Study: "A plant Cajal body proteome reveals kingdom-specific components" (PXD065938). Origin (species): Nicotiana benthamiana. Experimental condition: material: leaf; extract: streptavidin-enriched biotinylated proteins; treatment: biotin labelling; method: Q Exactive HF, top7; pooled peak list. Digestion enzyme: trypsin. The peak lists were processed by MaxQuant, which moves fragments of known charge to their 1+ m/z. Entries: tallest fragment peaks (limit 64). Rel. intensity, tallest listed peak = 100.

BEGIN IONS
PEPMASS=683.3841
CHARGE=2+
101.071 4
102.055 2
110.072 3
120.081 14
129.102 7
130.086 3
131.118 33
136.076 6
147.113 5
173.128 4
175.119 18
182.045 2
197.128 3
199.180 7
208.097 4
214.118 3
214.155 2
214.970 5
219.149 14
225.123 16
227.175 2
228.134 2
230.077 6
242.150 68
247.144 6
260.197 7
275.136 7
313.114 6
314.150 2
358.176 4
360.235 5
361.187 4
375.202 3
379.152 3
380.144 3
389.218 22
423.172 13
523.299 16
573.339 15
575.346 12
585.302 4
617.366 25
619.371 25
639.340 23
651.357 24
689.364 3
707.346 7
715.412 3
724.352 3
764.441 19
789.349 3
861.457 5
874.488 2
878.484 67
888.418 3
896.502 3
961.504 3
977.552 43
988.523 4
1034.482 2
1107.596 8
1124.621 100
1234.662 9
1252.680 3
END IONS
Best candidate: LQFVNLQYK[Carbamidomethyl]R (high)
Molecular formula: C63H100N18O16; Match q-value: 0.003; Order not shown by the fragments: none
Labelled peaks: {"Q immonium": 101.071, "F immonium": 120.081, "Y immonium": 136.076, "y1": 175.119, "VN internal": 214.118, "a2": 214.155, "FV-CO internal": 219.149, "b2-NH3": 225.123, "NL internal": 228.134, "b2": 242.150, "FV internal": 247.144, "y2": 360.235, "FVN internal": 361.187, "QFV internal": 375.202, "b3": 389.218, "y3": 523.299, "b5-NH3": 585.302, "y4": 651.357, "b6": 715.412, "y5": 764.441, "y6-NH3": 861.457, "y6": 878.484, "y7": 977.552, "b8-H2O": 988.523, "y8-NH3": 1107.596, "y8": 1124.621, "y9": 1252.680}